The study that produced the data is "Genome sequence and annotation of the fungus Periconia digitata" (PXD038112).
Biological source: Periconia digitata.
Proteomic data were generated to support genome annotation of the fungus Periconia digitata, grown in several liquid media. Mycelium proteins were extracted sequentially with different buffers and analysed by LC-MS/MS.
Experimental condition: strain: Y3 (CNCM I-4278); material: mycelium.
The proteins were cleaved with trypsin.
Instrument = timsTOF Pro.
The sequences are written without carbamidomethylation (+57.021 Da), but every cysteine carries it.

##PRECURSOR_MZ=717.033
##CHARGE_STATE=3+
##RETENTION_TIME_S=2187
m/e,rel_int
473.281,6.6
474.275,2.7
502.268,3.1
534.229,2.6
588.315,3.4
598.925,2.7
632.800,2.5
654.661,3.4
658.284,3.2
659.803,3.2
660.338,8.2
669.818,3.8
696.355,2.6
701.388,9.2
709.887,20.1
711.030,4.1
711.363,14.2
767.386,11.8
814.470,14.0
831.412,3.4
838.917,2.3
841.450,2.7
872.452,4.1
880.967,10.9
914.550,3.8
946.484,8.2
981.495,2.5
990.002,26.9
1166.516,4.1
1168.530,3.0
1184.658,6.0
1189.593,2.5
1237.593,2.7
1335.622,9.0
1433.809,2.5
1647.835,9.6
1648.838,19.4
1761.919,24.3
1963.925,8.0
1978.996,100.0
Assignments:
- 1978.996: y18
- 990.002: y18++
- 709.887: y13++
- 711.363: prec-NH3+++
- 814.470: y7
- 880.967: y16++
- 1647.835: y15
- 701.388: y6
- 1335.622: b13
- 660.338: y18+++
- 946.484: y17++
- 473.281: y4
- 1184.658: y11
- 711.030: prec-H2O+++
- 872.452: y16-NH3++
- 659.803: b13-NH3++
- 502.268: b5
- 474.275: a5
- 981.495: y18-NH3++
- 838.917: b16++
Leading candidate: AVSMLNDPHEAAVLIDNAIR (confidence 0.99)
Elemental formula: C92H153N27O30S; Monoisotopic mass: 2148.0997 Da; Protein: Pyruvate decarboxylase (PDIGIT_LOCUS11556, A0A9W4UQC2); Species: Periconia digitata; Cleavage: one end was not made by the enzyme; Order taken from the database: A1-V2, N6-D7, P8-H9, E10-V13, I15-D16, N17-R20